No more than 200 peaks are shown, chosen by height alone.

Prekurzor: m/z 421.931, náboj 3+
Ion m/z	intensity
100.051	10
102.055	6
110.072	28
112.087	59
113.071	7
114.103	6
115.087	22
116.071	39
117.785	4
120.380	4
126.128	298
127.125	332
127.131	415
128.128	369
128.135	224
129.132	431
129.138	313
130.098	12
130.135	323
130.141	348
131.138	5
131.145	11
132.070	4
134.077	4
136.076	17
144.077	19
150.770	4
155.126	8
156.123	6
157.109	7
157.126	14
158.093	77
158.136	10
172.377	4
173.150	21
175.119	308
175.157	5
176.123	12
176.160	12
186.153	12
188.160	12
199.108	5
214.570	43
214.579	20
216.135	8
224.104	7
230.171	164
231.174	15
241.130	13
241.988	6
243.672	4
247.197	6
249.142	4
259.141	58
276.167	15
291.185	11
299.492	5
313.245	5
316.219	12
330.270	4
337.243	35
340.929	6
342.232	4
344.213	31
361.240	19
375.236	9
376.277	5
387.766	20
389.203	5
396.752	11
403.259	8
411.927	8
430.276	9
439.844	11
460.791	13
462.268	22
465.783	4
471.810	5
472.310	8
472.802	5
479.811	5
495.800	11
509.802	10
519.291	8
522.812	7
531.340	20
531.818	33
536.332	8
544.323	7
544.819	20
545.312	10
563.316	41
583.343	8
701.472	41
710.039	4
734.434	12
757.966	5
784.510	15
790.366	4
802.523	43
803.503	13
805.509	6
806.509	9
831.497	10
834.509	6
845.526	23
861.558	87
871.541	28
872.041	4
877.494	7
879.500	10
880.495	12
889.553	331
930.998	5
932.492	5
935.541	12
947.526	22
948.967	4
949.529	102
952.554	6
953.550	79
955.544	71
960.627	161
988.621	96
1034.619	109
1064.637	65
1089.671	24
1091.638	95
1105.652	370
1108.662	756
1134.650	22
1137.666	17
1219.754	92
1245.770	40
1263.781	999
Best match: [TMT6plex]-NK[TMT6plex]TSVTR
How sure: 99%
Competing matches: n/a
PTMs: a TMT 6/10/11-plex tag on the N-terminus and a TMT 6/10/11-plex tag on K2; Cleavages seen: 6 of 6; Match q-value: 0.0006; Species: Homo sapiens; Observed mass: 1262.771 Da; Residues the ladder does not order: none
Fragment assignments:
mz,ion
175.119,y(1)
276.167,y(2)
375.236,y(3)
462.268,y(4)
563.316,y(5)
460.791,y(6) 2+
344.213,b(1)
701.472,b(2)
802.523,b(3)
889.553,b(4)
988.621,b(5)
1089.671,b(6)
157.109,y(1)-H2O
158.093,y(1)-NH3
259.141,y(2)-NH3
342.232,b(2)-H2O 2+
784.510,b(3)-H2O
871.541,b(4)-H2O
536.332,b(6)-H2O 2+
316.219,a(1)
861.558,a(4)
960.627,a(5)
1263.781,p
389.203,int TSVT
112.087,imm(R-NH3)
230.171,tag ion
126.128,reporter ion
127.125,reporter ion
127.131,reporter ion
128.128,reporter ion
128.135,reporter ion
129.132,reporter ion
129.138,reporter ion
130.135,reporter ion
130.141,reporter ion
131.138,reporter ion
131.145,reporter ion
176.123,y(1) M+1
231.174,tag ion M+1

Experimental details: organism=Homo sapiens. Sample details: strain: iPSC line with NKX2-1 GFP and SFTPC tdTomato reporters; material: iPSC-derived alveolar epithelial type 2 cells; genotype: doxycycline-inducible KRAS G12D in AAVS1; extract: whole proteome; tmt mix: doxycycline vs vehicle. Digest: trypsin. Data acquired on Q Exactive HF-X. Fragments with a clear isotope pattern were recalculated as singly charged ions.